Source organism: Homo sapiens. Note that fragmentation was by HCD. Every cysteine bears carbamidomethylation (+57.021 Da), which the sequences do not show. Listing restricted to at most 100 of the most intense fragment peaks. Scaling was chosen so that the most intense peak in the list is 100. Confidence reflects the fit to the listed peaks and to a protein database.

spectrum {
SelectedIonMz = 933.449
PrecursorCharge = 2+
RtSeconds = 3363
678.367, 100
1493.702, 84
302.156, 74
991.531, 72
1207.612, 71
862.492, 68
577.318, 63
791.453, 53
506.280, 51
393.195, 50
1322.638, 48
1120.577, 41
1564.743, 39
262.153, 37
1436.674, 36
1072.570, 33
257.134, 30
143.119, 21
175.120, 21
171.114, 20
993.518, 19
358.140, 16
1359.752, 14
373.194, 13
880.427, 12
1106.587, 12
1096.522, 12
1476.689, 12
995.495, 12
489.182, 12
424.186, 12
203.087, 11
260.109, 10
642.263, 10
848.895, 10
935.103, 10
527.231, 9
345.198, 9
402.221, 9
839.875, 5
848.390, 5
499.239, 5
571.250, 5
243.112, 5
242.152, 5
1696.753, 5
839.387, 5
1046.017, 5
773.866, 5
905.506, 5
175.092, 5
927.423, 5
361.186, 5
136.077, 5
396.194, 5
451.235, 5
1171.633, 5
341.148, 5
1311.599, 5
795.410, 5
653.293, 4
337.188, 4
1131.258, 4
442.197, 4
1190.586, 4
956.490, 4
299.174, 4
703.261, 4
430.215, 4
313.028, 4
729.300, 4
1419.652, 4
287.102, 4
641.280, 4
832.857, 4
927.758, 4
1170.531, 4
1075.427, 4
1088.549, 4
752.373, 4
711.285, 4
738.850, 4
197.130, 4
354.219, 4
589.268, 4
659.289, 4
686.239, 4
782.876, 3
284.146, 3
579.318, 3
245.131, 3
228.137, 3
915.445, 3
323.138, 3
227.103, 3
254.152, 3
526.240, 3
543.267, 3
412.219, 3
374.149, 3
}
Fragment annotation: 678.37 -> y6; 1493.70 -> y14; 302.16 -> b3; 991.53 -> y9; 1207.61 -> y11; 862.49 -> y8; 577.32 -> y5; 791.45 -> y7; 506.28 -> y4; 393.20 -> y3; 1322.64 -> y12; 1120.58 -> y10; 1564.74 -> y15; 262.15 -> y2; 1436.67 -> y13; 143.12 -> a2; 175.12 -> y1; 171.11 -> b2; 358.14 -> AGND internal; 373.19 -> b4; 1476.69 -> y14-NH3; 203.09 -> MA internal; 260.11 -> MAG internal; 642.26 -> b7-NH3; 848.90 -> y16 2+ iso1; 527.23 -> b6-NH3; 345.20 -> a4; 402.22 -> a5; 839.88 -> y16-NH3 2+; 848.39 -> y16 2+; 243.11 -> AGN internal; 839.39 -> y16-H2O 2+; 773.87 -> y15-H2O 2+; 175.09 -> MA-CO internal; 1190.59 -> y11-NH3; 430.22 -> b5; 729.30 -> b8-NH3; 1419.65 -> y13-NH3; 287.10 -> GND internal; 641.28 -> b7-H2O; 1170.53 -> b12-H2O; 659.29 -> b7; 782.88 -> y15 2+; 284.15 -> b3-H2O
Putative peptide: GLMAGNDSEEALTALMSR
Chance of being right: 0.99
Lower-ranked matches: none close
PTMs: none
Formula: C75H128N22O29S2
Backbone bonds with an ion: 16 of 17
Source protein: Actin-related protein 8 (ACTR8, Q9H981)
Position in protein: 480-497
Taxon: Homo sapiens
Order taken from the database: G1-L2